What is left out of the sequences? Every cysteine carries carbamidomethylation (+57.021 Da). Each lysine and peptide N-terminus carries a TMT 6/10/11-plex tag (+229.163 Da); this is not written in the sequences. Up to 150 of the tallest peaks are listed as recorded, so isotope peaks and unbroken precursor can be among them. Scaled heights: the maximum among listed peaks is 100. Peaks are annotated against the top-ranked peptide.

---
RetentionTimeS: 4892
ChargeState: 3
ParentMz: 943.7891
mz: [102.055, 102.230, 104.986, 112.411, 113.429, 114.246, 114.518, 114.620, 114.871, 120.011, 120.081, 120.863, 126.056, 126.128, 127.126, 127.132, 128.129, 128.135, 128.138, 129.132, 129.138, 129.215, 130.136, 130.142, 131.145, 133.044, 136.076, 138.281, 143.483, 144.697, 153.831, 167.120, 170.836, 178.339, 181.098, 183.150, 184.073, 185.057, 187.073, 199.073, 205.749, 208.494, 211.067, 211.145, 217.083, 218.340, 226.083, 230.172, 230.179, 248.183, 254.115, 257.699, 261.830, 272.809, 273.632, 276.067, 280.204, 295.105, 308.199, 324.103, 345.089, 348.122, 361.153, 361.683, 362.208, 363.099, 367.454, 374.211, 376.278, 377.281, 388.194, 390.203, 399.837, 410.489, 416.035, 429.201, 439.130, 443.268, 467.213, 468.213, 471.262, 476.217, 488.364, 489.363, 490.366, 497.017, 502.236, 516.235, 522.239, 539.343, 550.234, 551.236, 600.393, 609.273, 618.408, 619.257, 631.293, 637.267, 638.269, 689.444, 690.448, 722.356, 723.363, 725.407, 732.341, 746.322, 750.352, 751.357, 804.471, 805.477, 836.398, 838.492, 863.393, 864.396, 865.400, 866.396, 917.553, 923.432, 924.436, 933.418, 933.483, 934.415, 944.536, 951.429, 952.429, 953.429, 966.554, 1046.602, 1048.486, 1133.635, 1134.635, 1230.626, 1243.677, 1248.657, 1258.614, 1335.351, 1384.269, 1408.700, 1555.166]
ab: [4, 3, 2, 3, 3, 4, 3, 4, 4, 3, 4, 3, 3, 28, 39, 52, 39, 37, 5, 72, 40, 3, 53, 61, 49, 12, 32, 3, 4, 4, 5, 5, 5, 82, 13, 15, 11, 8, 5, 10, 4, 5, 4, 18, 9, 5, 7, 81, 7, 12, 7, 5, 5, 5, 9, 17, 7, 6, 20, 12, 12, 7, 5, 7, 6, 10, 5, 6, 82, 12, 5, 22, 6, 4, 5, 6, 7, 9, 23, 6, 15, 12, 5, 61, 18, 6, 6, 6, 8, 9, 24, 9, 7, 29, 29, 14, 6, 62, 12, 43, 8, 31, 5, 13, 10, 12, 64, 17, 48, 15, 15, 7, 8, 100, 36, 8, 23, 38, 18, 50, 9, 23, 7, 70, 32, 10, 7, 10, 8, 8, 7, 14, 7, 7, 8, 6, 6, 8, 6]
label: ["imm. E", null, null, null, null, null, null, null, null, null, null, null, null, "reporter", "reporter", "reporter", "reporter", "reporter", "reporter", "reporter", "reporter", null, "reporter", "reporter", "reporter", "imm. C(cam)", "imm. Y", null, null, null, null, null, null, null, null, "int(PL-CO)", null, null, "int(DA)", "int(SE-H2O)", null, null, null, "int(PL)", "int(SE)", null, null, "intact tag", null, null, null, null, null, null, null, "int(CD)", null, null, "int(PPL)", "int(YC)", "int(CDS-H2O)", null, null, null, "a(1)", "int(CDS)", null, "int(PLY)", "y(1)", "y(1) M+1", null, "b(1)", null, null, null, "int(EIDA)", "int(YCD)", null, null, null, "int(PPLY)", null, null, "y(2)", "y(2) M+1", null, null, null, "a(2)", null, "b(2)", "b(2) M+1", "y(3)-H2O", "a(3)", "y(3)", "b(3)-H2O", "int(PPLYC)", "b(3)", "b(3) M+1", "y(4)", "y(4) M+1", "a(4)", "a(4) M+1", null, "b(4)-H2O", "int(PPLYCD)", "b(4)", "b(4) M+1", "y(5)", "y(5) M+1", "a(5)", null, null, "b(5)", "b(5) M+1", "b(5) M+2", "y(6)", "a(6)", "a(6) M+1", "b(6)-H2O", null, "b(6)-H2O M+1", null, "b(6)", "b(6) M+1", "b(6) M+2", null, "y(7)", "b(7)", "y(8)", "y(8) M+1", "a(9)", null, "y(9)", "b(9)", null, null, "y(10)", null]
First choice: CCSINSPPLYCDSEIDAELK
ID confidence: 99%
PTMs: only the fixed ones
Molecular formula: C114[13C]8H195N27[15N]2O41S3
Precursor error: +0.6 ppm
Explained intensity: 80%
Protein match: Vitamin D-binding protein (GC, P02774)
Neutral mass: 2828.345 Da
Peptide ends: one end was not made by the enzyme
Order not shown by the fragments: P8-L9

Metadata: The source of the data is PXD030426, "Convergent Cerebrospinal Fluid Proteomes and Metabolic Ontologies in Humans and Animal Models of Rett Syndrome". Species in the dataset: Homo sapiens and Rattus norvegicus. The sample was digested using trypsin. Setup: Orbitrap Fusion Lumos, HCD.